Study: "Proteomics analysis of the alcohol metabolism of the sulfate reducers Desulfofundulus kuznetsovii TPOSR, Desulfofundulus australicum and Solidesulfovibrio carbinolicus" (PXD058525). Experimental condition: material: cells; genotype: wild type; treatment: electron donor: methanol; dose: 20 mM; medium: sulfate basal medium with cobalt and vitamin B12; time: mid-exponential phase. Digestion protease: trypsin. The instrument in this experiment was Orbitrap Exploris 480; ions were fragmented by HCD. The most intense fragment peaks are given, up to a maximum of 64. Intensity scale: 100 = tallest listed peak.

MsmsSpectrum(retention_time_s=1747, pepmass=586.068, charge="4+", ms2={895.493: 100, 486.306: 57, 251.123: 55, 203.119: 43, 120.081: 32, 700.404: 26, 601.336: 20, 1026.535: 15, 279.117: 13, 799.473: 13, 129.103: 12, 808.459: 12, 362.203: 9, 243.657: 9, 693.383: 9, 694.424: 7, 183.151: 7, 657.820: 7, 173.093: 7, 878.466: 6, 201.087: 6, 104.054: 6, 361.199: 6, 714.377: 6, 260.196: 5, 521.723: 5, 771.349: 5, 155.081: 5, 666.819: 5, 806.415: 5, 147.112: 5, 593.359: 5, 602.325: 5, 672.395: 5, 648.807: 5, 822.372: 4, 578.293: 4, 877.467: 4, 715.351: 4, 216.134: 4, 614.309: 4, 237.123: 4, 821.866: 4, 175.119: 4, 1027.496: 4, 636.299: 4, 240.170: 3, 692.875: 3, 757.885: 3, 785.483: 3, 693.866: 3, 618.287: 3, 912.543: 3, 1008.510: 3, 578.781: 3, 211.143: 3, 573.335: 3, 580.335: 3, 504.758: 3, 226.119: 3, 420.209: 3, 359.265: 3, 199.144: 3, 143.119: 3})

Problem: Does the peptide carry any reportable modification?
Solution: Nope.

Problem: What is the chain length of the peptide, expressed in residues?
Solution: 22 amino acid residues.

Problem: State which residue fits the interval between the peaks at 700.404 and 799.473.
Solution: Gap of 99.069 observed, consistent with residue mass 99.068 for valine (V).

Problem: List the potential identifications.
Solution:
1. AESKPTPQSTFTGPIVVDPITR [very strong]

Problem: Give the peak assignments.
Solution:
120.081	imm. F
173.093	a2
175.119	y1
201.087	b2
243.657	y4++
420.209	b8++
486.306	y4
578.781	b11-H2O++
601.336	y5
614.309	b6
657.820	b13-H2O++
666.819	b13++
700.404	y6
715.351	b14++
799.473	y7
912.543	y8
1027.496	b10

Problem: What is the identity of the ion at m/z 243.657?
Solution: m/z 243.657 is labelled y4++, which refers to the last 4 residues (PITR), charge 2+.

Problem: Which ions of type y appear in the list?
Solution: y1, y4, y5, y6, y7 and y8.

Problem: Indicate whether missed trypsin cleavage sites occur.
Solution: No missed sites.

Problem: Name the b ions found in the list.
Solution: b2, b6, b8, b10, b13 and b14.